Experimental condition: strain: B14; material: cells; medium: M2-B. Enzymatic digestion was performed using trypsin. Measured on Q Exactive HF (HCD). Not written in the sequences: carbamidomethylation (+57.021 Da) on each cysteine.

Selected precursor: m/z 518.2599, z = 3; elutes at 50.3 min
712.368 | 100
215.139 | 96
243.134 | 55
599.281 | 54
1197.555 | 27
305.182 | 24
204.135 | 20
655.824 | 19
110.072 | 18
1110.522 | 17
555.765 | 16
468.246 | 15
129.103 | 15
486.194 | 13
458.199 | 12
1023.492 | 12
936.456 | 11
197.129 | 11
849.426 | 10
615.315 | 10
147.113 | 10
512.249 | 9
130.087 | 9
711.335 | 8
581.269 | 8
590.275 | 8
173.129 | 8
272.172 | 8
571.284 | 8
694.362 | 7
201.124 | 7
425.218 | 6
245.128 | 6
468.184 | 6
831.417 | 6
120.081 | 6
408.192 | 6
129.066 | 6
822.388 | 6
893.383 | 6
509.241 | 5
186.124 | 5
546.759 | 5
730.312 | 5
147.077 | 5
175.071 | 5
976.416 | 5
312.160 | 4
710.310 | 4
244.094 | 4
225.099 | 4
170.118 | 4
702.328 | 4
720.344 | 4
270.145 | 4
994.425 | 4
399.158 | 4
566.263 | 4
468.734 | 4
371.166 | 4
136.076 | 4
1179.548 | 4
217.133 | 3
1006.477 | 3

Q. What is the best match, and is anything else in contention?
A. IEISSSSHPFYTGK, confident, 99%

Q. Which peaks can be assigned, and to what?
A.
110.072	imm H
120.081	imm F
129.103	y_1-H2O
130.087	y_1-NH3
136.076	imm Y
147.077	int(SS-CO)
147.113	y_1
173.129	int(IS-CO)
175.071	int(SS)
186.124	y_2-H2O
201.124	int(IS)
204.135	y_2
215.139	a_2
217.133	int(PF-CO)
225.099	int(SH)
243.134	b_2
245.128	int(PF)
305.182	y_3
408.192	int(PFY)
425.218	y_7++
468.246	y_4
468.734	y_8++
509.241	int(PFYT)
512.249	y_9++
546.759	y_10-H2O++
555.765	y_10++
566.263	int(PFYTG)
590.275	y_11-H2O++
599.281	y_11++
615.315	y_5
655.824	y_12++
694.362	y_6-H2O
711.335	y_13-H2O++
712.368	y_6
720.344	y_13++
831.417	y_7-H2O
849.426	y_7
936.456	y_8
1023.492	y_9
1110.522	y_10
1179.548	y_11-H2O
1197.555	y_11

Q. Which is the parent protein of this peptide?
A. Large ribosomal subunit protein bL31B (rpmE, D8DUU3), residues 48 to 61.